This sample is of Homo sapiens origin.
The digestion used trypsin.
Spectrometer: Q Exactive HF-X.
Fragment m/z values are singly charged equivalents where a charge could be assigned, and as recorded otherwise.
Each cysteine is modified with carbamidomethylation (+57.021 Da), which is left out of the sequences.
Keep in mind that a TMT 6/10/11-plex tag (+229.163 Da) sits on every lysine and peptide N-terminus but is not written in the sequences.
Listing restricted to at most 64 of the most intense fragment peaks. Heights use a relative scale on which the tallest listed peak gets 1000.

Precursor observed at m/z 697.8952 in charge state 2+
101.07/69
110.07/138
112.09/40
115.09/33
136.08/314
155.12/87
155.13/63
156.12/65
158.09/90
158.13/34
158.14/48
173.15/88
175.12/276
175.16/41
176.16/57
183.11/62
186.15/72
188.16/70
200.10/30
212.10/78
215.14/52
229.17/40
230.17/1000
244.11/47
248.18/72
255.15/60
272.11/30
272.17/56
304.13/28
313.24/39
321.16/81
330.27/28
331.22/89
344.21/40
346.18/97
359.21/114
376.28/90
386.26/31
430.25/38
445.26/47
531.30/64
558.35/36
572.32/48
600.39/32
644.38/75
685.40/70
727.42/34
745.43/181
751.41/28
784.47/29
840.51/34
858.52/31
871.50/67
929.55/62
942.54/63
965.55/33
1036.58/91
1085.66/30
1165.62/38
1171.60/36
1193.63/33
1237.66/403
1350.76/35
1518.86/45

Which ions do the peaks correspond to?
101.07  immonium Q
112.09  immonium R-17
136.08  immonium Y
158.09  y1-17
175.12  y1
230.17  intact tag
321.16  y2-17
331.22  a1
359.21  b1
430.25  b2
531.30  b3
644.38  b4
727.42  b5-18
745.43  b5
751.41  y6
840.51  b6-18
858.52  b6
929.55  b7
965.55  y8
1036.58  y9

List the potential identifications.
EATLTIAQYR
Est. probability: 99%
Could also be: none

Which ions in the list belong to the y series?
y1, y6, y8 and y9.

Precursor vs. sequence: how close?
Theoretical m/z = 697.8957, thus error = -0.7 ppm.

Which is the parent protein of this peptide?
Acyl-CoA dehydrogenase family member 11 (ACAD11, Q709F0), residues 41 to 50.

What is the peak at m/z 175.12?
The ion observed at m/z 175.12 is y1. It represents the last residue (R), charge 1+.